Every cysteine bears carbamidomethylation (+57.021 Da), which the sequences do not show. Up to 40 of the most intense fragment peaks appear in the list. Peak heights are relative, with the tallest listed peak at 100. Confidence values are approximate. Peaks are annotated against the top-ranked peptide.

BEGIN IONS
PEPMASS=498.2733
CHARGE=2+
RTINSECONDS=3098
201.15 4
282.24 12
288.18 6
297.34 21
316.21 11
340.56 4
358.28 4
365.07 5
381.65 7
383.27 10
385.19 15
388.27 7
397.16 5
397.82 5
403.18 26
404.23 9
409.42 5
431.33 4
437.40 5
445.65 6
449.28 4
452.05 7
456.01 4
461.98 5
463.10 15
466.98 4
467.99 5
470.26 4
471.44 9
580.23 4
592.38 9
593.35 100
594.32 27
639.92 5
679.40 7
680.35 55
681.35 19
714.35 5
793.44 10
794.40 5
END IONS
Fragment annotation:
282.24	y2
288.18	a3
297.34	y5++
316.21	b3
383.27	y3
385.19	b4-H2O
403.18	b4
404.23	b4 13C
593.35	y5
594.32	y5 13C
680.35	y6
681.35	y6 13C
714.35	b7
793.44	y7
794.40	y7 13C
Rank 1: SDISPLTPR[Label:13C(6)15N(4)] [99%]
PTMs: a heavy SILAC label on R9
Elemental formula: C36[13C]6H72N8[15N]4O15
Cleavages seen: 5 of 8
Source protein: Microtubule-associated protein 1B (MAP1B, P46821)
Residues: 1782-1790

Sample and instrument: Material from Homo sapiens was analysed. Protease for the digest: trypsin. Fragmentation by CID; spectra measured on LTQ Orbitrap Velos. The fragment scans are low resolution (about ±0.5 m/z).